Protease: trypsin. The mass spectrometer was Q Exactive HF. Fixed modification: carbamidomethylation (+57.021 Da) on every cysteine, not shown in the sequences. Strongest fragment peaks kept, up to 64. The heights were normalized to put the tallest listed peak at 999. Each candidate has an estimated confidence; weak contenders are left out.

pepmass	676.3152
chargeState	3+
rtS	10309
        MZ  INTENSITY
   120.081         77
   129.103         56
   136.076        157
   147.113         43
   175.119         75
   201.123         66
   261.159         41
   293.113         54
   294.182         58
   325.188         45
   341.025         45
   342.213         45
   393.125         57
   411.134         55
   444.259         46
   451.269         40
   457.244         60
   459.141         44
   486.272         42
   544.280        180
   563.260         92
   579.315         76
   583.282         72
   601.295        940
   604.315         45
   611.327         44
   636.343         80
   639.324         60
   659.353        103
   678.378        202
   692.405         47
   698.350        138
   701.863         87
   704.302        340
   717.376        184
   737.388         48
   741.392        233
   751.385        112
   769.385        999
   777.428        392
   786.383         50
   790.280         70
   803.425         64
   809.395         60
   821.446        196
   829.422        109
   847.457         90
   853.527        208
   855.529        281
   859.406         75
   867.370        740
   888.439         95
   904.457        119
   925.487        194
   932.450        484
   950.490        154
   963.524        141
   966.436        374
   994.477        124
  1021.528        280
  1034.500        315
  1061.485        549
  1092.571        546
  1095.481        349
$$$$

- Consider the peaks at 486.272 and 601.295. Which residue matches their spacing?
  Gap 115.023: aspartate (D), residue mass 115.027.

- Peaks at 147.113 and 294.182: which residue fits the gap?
  Peak-to-peak difference 147.069; matches phenylalanine (F), residue mass 147.068.

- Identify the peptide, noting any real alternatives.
  LRTDDPAYEVYCSYFK
Certainty: high, 99%

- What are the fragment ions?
  120.081: immonium F, 129.103: y1-H2O, 136.076: immonium Y, 147.113: y1, 293.113: int YE, 294.182: y2, 393.125: int YCS-H2O, 411.134: int YCS, 457.244: y3, 486.272: b4, 544.280: y4, 583.282: b5-H2O, 601.295: b5, 698.350: b6, 704.302: y5, 741.392: a7, 751.385: b7-H2O, 769.385: b7, 867.370: y6, 904.457: a8, 932.450: b8, 966.436: y7, 1061.485: b9, 1095.481: y8

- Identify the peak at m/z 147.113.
  m/z 147.113 is identified as y1, representing the last residue (K), charge 1+.

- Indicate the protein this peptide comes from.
  Uncharacterized protein (TGVEG_268835, V4ZS66, Toxoplasma gondii), residues 671 to 686; the same sequence is also encoded elsewhere (other genes: 1).

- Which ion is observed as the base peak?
  The peak at m/z 769.385 is assigned to b7, which represents the first 7 residues (LRTDDPA), charge 1+.